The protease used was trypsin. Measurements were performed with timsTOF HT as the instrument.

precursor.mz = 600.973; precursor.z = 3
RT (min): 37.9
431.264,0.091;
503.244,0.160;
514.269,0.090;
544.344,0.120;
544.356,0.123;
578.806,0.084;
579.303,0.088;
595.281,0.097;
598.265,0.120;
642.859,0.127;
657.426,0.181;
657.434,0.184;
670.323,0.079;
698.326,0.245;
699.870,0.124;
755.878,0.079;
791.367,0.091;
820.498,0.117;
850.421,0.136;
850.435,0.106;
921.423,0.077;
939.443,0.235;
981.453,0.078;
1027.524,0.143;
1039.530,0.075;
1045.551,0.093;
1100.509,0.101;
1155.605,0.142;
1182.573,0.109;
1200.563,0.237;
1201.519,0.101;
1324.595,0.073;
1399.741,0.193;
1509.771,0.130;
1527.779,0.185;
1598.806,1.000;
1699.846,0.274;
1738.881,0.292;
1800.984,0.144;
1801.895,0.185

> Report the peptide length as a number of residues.
Length: 16 residues.

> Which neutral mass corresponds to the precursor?
First m/z − 1.00728, then × 3: 1799.897 Da.

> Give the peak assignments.
- 431.264: y(4)
- 544.344: y(5)
- 657.426: y(6)
- 820.498: y(7)
- 1155.605: y(10)
- 699.870: y(12)(2+)
- 1527.779: y(13)
- 1598.806: y(14)
- 1699.846: y(15)
- 850.435: y(15)(2+)
- 1509.771: y(13)-H2O
- 755.878: y(13)-NH3(2+)

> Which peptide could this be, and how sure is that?
1) TTAEDKGDYYLLNGIK: 0.99